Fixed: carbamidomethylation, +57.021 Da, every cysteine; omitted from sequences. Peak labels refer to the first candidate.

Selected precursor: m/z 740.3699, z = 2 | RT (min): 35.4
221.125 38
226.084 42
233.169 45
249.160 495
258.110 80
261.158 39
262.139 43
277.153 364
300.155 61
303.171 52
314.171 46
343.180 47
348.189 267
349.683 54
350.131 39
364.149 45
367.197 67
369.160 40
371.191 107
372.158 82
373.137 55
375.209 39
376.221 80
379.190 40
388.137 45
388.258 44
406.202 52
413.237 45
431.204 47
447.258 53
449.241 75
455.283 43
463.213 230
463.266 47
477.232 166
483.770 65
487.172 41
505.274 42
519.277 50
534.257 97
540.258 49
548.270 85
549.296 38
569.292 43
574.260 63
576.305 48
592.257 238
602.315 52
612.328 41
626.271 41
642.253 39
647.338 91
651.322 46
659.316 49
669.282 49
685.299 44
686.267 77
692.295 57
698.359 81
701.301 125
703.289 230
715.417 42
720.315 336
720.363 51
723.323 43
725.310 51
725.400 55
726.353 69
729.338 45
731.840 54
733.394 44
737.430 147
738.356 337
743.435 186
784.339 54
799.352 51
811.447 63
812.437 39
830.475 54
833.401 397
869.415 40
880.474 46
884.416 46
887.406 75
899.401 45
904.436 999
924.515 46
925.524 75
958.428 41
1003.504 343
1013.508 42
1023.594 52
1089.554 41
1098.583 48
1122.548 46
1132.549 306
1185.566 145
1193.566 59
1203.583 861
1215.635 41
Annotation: y4 463.213, y5 592.257, y6 720.315, y7 833.401, y8 904.436, y9 1003.504, y11 1203.583, b2 277.153, b3 348.189, b4 477.232, b5 576.305, b6 647.338, b10 1132.549, y6-NH3 703.289, y8-NH3 887.406, y11-H2O 1185.566, a2 249.160, a4 449.241, internal QE 258.110, internal AEV 300.155, internal IAE 314.171, internal IQE 371.191, internal QED 373.137, internal IAEV 413.237
Best candidate: YIAEVAIQEDNSK, probability 99%
Precursor error: -0.0 ppm | Intensity explained: 58% | Observed mass: 1478.725 Da | Residues the ladder does not order: Y1-I2, N11-K13

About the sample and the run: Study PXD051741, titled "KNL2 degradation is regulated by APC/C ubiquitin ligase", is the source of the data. Biological source: Arabidopsis thaliana. The sample: extract: IgG bead affinity purification, in-gel tryptic digest. The proteins were cleaved with trypsin. The mass spectrometer used for acquisition was maXis.